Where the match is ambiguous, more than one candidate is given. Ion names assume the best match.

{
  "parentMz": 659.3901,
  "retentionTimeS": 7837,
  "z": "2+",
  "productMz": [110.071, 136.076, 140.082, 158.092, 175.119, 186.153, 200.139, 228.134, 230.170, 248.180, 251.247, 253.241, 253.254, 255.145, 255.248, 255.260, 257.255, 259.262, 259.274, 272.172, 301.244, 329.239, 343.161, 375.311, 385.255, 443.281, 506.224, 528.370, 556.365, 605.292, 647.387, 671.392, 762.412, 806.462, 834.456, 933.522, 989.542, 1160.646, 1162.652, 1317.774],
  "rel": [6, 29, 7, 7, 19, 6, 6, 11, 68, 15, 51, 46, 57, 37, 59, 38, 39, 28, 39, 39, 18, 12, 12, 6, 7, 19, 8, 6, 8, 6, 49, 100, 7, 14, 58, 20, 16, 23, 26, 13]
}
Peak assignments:
175.12	y1 +R
272.17	y2 +P
385.26	y3 +I
647.39	y5 +YV
762.41	y6 +D
989.54	y8 +NL
329.24	b1 +(tmt)-V
443.28	b2 +N
556.37	b3 +L
671.39	b4 +D
834.46	b5 +Y
933.52	b6 +V
158.09	y1-NH3
255.15	y2-NH3
301.24	a1
528.37	a3
806.46	a5
1317.77	parent
200.14	int NL-CO
228.13	int NL
343.16	int NLD
506.22	int NLDY
136.08	immonium Y
230.17	cleaved tag
Candidates:
#1 (tmt)-VNLDYVIPR (very high, 99%)
Mods: a TMT 6/10/11-plex tag on the N-terminus
Elemental formula: C58[13C]4H101N14[15N]O16
Monoisotopic mass: 1316.7655 Da
Precursor mass error: +0.1 ppm
Intensity explained: 56%
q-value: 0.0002
Observed mass: 1316.766 Da
Residues the ladder does not order: none

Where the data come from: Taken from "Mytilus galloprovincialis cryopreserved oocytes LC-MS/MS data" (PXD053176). Taxonomy: Mytilus galloprovincialis. Recorded for this sample: material: oocytes; multiplexed conditions: seawater control, DMSO 1.5 M, ethylene glycol 1.5 M, each cryoprotectant with flash freezing or monitored slow freezing; fraction: 7. Peptides were generated by digestion with trypsin. The peptides were measured on LTQ Orbitrap Elite.